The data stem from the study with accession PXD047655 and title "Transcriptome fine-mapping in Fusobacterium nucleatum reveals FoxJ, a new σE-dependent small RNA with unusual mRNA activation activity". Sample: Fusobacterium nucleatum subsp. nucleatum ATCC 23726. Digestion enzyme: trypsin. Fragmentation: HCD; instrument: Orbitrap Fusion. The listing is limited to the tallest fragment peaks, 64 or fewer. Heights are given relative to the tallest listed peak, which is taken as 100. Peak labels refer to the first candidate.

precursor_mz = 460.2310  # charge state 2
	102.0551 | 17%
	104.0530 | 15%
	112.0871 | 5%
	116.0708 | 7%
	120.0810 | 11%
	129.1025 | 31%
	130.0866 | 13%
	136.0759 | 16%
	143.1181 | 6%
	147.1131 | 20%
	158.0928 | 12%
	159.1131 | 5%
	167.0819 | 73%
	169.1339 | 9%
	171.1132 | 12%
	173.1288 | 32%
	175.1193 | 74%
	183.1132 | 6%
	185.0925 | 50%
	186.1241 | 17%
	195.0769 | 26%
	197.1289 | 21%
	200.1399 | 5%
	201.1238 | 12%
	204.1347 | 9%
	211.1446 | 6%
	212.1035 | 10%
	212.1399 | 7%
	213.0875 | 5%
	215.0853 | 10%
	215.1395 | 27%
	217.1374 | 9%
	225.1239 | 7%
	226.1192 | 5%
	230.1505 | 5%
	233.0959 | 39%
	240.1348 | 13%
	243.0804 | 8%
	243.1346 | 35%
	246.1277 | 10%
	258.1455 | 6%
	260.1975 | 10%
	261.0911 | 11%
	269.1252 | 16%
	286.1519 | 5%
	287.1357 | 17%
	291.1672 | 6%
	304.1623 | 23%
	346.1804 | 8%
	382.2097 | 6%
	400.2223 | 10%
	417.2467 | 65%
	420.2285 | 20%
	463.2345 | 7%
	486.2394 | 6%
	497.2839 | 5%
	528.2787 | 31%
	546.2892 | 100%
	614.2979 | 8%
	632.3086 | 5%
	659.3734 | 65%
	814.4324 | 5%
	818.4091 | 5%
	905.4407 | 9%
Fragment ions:
| m/z | ion |
|---|---|
| 102.06 | a1 |
| 104.05 | imm M |
| 112.09 | imm R-NH3 |
| 158.09 | y1-NH3 |
| 175.12 | y1 |
| 215.14 | int IE-CO |
| 225.12 | int IE-H2O |
| 233.10 | a2 |
| 243.08 | b2-H2O |
| 243.13 | int IE |
| 261.09 | b2 |
| 286.15 | y2-H2O |
| 287.14 | y2-NH3 |
| 304.16 | y2 |
| 346.18 | a3 |
| 400.22 | y3-NH3 |
| 417.25 | y3 |
| 528.28 | y4-H2O |
| 546.29 | y4 |
| 659.37 | y5 |
Putative peptide: EMIELER
Assignment confidence: 0.99
Modified residues: none
Calculated monoisotopic mass: 918.4481 Da
Precursor mass error: -0.7 ppm
Protein match: Putative enoyl-[acyl-carrier-protein] reductase II (fabI, D5RC53)
Location: 240-246
Stretches of unproven order: E1-M2